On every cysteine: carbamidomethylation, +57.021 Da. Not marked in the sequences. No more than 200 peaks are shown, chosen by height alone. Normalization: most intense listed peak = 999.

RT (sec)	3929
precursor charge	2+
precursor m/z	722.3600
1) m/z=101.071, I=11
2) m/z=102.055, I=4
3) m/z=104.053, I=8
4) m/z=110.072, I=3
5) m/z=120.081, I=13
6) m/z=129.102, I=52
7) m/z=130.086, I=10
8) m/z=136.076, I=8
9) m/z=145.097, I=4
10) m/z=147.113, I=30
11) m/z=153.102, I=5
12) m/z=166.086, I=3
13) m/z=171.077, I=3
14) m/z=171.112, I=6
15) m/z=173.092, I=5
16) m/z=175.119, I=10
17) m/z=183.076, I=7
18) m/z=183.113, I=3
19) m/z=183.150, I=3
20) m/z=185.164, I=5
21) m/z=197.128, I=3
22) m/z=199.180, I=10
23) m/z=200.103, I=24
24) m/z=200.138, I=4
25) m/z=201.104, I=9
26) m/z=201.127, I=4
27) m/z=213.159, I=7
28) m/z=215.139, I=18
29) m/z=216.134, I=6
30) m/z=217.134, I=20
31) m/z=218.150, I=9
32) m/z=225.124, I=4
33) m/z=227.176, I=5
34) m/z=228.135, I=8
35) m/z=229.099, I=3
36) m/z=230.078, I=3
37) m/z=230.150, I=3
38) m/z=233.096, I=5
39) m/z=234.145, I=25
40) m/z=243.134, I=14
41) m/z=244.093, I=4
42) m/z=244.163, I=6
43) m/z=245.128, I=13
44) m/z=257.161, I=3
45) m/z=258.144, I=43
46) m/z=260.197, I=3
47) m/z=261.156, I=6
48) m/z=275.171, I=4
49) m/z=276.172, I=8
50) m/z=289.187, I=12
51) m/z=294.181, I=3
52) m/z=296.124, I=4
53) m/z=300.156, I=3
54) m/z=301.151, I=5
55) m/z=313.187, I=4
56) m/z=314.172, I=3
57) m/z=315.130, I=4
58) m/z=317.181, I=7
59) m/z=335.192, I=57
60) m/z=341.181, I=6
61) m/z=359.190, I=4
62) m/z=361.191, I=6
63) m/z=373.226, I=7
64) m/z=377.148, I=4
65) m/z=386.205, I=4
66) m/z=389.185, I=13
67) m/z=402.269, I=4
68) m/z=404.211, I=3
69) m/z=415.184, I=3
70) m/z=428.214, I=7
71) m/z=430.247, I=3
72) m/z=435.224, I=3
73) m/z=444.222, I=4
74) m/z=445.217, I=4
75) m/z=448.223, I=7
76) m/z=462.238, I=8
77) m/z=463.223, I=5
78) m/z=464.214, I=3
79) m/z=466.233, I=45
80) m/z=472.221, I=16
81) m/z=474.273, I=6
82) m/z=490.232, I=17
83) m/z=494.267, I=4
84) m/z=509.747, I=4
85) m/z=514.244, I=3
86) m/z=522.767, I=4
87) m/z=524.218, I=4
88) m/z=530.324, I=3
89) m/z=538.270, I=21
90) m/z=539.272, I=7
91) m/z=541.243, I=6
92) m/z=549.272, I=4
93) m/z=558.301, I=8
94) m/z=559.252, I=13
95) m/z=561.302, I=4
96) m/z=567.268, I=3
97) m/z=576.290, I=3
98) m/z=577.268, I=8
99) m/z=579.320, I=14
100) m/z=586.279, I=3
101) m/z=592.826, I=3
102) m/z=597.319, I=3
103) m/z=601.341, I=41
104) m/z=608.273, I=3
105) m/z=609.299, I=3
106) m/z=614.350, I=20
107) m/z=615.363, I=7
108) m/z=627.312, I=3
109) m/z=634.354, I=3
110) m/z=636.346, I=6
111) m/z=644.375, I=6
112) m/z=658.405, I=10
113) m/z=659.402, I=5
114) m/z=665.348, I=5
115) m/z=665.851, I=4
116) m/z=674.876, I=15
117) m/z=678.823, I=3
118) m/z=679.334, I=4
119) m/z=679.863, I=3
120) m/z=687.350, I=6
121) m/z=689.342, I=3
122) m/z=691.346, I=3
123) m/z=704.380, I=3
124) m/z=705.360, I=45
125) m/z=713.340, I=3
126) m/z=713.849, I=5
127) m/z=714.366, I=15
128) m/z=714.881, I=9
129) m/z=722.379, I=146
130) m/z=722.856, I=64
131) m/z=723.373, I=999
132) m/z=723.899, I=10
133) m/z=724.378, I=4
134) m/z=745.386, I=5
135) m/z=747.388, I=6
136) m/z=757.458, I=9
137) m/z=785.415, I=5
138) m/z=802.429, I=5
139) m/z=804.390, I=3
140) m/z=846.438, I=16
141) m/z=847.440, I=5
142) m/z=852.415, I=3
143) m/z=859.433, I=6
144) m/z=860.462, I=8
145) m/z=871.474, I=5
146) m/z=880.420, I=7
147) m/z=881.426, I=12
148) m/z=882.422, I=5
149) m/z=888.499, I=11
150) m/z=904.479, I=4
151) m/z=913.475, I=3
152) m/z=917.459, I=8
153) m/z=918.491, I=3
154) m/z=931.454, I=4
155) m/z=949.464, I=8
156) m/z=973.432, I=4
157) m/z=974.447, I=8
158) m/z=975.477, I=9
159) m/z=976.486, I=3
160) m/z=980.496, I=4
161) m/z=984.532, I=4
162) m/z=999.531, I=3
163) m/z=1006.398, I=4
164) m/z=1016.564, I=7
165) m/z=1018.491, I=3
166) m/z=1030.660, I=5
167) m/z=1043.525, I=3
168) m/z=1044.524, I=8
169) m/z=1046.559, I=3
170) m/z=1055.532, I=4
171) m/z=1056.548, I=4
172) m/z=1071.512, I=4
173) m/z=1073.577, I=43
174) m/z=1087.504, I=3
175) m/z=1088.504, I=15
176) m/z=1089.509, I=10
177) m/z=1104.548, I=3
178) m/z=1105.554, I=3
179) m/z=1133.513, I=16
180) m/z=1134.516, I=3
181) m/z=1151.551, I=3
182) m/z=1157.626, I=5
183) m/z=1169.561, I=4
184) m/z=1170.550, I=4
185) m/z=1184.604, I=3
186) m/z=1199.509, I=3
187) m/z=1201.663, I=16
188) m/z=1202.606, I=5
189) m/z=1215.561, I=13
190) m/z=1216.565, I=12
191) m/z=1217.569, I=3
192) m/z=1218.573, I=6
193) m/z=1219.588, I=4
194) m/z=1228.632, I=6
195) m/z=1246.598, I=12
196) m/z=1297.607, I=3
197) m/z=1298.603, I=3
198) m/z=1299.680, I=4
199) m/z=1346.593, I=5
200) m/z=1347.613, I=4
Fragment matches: [(147.113, "y1 +K"), (275.171, "y2 +Q"), (404.211, "y3 +E"), (614.350, "y5 +PL"), (745.386, "y6 +M"), (859.433, "y7 +N"), (1088.504, "y9 +ND"), (243.134, "b2 +EL"), (1297.607, "b11"), (129.102, "y1-18"), (130.086, "y1-17"), (257.161, "y2-18"), (258.144, "y2-17"), (386.205, "y3-18"), (597.319, "y5-17"), (225.124, "b2-18"), (102.055, "a1"), (215.139, "a2"), (713.849, "p-17^2"), (101.071, "Q immonium"), (104.053, "M immonium"), (1089.509, "y9 13C"), (1298.603, "b11 13C")]
Best hit: ELINDNMPLEQK
Chance of being right: 0.99
Mods: none | Calculated mass: 1442.7075 Da | Precursor error: -1.4 ppm | Intensity explained: 10% | Backbone bonds with an ion: 8 of 11 | Order taken from the database: E1-L2, N4-D5, P8-L9
Probable second peptide in the scan: VAEDIAPDYPNLK, charge 2, m/z 722.87; its peaks: b2 171.112, y2 260.197, b3 300.156, b4 415.184, y5 634.354, y7 846.438, b9 974.447

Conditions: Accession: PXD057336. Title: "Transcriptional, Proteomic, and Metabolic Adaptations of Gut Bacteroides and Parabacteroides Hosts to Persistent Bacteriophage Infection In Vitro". Enzyme: trypsin. Mass spectrometer Orbitrap Exploris 480, fragmentation HCD.